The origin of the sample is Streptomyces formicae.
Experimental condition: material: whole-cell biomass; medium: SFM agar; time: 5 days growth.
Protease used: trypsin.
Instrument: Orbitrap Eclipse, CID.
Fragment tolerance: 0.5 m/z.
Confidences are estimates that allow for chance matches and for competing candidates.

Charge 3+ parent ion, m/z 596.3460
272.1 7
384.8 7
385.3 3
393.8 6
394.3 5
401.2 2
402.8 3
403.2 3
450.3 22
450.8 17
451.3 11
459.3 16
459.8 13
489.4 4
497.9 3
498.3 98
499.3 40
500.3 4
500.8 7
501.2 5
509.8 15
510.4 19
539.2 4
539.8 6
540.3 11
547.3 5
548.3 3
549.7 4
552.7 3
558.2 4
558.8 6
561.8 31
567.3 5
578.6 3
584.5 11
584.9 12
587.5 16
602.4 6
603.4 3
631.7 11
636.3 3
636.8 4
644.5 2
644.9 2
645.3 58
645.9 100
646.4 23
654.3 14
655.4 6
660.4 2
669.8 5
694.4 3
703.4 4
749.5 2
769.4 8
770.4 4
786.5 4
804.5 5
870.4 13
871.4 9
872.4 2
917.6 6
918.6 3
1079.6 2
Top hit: (+304.21)-ALITTITDGVPEPR (0.99)
Modified residues: a TMTpro tag on the N-terminus | Elemental formula: C73[13C]7H136N18[15N]2O25 | Theoretical neutral mass: 1786.0161 Da | Error: +0.0 ppm | Intensity explained: 50% | Bonds covered: 10 of 13 | Source protein: Acetyltransferase (KY5_5843, A0A291QGN0) | Residues: 117-130 | Measured neutral mass: 1786.016 Da
Explained peaks: [(272.1, "y2 +PR"), (401.2, "y3 +E"), (498.3, "y4 +P"), (654.3, "y6 +GV"), (769.4, "y7 +D"), (385.3, "y7++"), (870.4, "y8 +T"), (489.4, "b2 +(+304.21)-AL"), (602.4, "b3 +I"), (703.4, "b4 +T"), (804.5, "b5 +T"), (917.6, "b6 +I"), (459.3, "b6++"), (509.8, "b7++ +T"), (567.3, "b8++ +D"), (645.9, "b10++ +GV"), (786.5, "b5-H2O"), (499.3, "y4 13C"), (603.4, "b3 13C"), (655.4, "y6 13C"), (770.4, "y7 13C"), (918.6, "b6 13C")]